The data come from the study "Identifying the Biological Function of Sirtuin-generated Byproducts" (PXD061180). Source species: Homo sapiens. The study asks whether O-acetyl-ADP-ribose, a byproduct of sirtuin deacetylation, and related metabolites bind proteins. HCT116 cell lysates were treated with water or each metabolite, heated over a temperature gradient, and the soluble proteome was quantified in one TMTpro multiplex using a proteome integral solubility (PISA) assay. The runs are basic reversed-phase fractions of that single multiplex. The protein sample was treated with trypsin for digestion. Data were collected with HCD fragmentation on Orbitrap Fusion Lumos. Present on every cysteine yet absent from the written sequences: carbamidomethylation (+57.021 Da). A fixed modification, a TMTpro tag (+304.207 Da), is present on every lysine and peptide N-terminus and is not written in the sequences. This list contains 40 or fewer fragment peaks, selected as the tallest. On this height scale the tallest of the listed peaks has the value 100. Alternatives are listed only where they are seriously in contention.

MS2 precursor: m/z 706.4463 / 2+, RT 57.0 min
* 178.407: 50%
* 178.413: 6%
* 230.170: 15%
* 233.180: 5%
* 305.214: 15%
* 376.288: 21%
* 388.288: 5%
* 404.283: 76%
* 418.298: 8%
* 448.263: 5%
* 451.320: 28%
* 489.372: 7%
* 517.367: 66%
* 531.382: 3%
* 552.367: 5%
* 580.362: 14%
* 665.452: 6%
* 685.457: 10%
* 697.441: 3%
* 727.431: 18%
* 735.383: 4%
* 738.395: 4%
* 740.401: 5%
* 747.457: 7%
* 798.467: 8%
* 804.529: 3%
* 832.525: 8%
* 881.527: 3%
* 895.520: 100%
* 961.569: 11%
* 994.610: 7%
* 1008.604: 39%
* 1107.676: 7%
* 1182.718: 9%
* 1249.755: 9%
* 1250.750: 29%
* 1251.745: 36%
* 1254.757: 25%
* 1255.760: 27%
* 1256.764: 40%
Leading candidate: VLPAFEK (prob. 0.99)
Elemental formula: C55[13C]14H112N10[15N]4O16 | Monoisotopic mass: 1410.8732 Da | Precursor mass error: +3.4 ppm | Bonds covered: 6 of 6 | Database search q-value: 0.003 | Protein's organism: Homo sapiens | Order taken from the database: none
Peaks accounted for:
305.214: cleaved tag
376.288: a1
404.283: b1
448.263: y5(2+)
451.320: y1
489.372: a2
517.367: b2
580.362: y2
685.457: b4
697.441: prec-18(2+)
727.431: y3
798.467: y4
804.529: a5
832.525: b5
895.520: y5
961.569: b6
1008.604: y6